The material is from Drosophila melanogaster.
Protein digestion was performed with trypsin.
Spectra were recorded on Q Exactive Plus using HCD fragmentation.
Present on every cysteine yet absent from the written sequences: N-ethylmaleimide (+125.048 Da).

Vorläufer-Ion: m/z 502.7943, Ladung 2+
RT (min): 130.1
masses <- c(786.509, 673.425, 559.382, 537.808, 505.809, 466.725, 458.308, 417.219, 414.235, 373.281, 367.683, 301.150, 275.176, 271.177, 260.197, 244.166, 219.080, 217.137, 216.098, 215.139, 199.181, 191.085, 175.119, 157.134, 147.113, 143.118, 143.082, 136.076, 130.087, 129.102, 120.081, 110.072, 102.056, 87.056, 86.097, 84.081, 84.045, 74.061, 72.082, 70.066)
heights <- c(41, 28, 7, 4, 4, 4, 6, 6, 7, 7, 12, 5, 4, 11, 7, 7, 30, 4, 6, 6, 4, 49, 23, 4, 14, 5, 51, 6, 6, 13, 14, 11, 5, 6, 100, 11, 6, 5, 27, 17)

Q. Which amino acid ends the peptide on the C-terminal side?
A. K = lysine.

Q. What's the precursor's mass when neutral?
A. 1003.574 Da = 2 × (m/z − 1.00728).

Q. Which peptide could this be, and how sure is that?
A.
1. SMINSVLLK (confidence 0.99)

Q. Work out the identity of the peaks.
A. 147.11 is y1, 260.20 is y2, 373.28 is y3, 559.38 is y5, 673.43 is y6, 786.51 is y7, 219.08 is b2, 129.10 is y1-H2O, 130.09 is y1-NH3, 191.09 is a2, 301.15 is int NSV, 414.24 is int INSV, 72.08 is imm(V), 84.08 is imm(K-NH3), 86.10 is imm(L/I), 87.06 is imm(N)

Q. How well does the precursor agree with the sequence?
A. Error +0.4 ppm vs. calculated m/z 502.7941.